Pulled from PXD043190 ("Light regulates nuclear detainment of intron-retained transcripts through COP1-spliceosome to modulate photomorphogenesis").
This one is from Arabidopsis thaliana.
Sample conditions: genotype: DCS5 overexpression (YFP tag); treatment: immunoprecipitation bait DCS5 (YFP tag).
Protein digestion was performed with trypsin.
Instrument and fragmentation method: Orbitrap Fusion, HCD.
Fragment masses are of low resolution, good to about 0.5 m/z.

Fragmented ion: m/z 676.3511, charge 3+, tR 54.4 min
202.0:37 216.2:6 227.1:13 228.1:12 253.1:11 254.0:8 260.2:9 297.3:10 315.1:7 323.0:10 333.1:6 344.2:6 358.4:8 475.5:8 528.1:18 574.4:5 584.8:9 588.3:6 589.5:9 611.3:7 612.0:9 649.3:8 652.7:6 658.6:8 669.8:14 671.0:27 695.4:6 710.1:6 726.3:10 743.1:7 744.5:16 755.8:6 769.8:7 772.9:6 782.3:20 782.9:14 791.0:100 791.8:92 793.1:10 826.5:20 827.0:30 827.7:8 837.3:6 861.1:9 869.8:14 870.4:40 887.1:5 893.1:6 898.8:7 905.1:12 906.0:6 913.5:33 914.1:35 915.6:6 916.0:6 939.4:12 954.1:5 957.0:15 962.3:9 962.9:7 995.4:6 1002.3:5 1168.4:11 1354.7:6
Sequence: NSSSAPEPERLDGVINTLK
Estimated confidence: secure, 99%
Modifications: none
Formula: C85H143N25O32
Error: -0.8 ppm
Bonds covered: 11 of 18
Assigned peaks:
202.0: b2
260.2: y2
584.8: b11^2+
588.3: y5
671.0: b13^2+
726.3: y7-H2O
744.5: y7
791.0: y14^2+
826.5: y15^2+
861.1: y16-H2O^2+
870.4: y16^2+
913.5: y17^2+
957.0: y18^2+
1168.4: b11
1354.7: y12